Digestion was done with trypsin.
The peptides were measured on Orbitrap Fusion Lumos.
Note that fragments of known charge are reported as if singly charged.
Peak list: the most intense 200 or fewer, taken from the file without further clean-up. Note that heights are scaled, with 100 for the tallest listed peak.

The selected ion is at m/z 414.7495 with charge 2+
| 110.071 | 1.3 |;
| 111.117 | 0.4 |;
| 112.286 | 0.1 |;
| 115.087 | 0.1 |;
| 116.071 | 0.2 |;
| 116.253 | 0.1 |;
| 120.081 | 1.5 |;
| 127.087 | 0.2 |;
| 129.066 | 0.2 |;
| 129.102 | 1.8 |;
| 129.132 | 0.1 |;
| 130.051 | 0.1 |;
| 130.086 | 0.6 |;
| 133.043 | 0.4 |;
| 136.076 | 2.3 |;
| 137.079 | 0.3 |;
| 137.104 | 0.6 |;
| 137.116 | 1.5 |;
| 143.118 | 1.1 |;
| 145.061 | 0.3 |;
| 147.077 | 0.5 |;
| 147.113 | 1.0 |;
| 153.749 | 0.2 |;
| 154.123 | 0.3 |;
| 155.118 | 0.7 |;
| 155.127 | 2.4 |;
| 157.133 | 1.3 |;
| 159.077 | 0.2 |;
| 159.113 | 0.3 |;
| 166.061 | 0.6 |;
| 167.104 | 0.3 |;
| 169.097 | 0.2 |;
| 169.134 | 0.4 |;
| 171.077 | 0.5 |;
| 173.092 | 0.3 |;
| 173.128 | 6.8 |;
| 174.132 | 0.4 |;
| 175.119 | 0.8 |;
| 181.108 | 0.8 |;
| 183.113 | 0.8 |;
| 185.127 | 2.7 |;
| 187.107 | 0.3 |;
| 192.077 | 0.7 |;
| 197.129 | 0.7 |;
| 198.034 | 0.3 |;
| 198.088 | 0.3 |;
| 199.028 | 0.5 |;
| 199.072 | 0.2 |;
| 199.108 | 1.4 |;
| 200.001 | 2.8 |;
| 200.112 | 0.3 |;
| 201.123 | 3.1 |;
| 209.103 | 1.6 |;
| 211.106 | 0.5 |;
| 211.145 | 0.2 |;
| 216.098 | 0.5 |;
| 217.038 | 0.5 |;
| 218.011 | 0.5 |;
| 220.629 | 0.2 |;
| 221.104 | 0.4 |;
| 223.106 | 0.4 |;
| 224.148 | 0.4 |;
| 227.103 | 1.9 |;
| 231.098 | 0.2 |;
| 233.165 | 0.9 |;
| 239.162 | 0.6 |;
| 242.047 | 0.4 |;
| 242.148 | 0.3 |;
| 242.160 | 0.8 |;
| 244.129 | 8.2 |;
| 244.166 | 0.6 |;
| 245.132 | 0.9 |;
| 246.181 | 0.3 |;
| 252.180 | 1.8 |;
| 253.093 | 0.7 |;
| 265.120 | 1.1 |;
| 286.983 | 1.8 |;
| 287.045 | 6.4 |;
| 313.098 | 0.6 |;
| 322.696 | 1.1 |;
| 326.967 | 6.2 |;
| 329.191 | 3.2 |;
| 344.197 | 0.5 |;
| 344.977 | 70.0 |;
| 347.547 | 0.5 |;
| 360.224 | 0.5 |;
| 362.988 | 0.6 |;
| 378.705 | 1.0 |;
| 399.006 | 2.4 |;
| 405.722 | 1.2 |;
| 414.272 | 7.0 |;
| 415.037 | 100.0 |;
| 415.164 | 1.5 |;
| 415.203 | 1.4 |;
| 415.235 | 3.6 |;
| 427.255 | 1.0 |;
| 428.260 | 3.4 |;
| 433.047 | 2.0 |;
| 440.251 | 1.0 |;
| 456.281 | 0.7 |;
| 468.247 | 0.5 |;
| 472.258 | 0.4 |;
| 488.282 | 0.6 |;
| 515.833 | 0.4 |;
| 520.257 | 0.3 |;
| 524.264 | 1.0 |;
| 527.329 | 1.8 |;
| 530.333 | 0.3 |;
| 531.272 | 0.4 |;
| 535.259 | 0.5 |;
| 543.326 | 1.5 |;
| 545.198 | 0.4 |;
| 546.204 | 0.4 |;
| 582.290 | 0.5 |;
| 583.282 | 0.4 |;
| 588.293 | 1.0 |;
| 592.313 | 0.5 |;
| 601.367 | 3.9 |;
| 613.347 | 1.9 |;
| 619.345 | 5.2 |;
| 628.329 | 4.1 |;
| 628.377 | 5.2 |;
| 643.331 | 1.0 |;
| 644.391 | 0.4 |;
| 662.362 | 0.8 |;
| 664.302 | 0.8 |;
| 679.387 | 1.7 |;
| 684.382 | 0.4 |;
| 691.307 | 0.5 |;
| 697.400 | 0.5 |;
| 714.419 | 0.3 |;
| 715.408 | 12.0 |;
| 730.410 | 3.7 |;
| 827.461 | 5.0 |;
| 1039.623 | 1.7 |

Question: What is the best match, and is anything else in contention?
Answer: ISTVVSSK(+8) (confidence 99%)

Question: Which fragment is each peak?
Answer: 155.127 is y1 | 242.160 is y2 | 329.191 is y3 | 428.260 is y4 | 527.329 is y5 | 628.377 is y6 | 715.408 is y7 | 201.123 is b2 | 137.116 is y1-H2O | 224.148 is y2-H2O | 697.400 is y7-H2O | 183.113 is b2-H2O | 173.128 is a2 | 174.132 is a2 isotope

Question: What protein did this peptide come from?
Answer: Signal recognition particle 14 kDa protein (SRP14, P37108), residues 67 to 74.

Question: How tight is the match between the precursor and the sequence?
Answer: The mass error is +0.1 ppm, as the calculated m/z is 414.7495.

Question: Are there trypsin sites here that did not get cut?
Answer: No missed sites.

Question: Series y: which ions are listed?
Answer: y1, y2, y3, y4, y5, y6 and y7.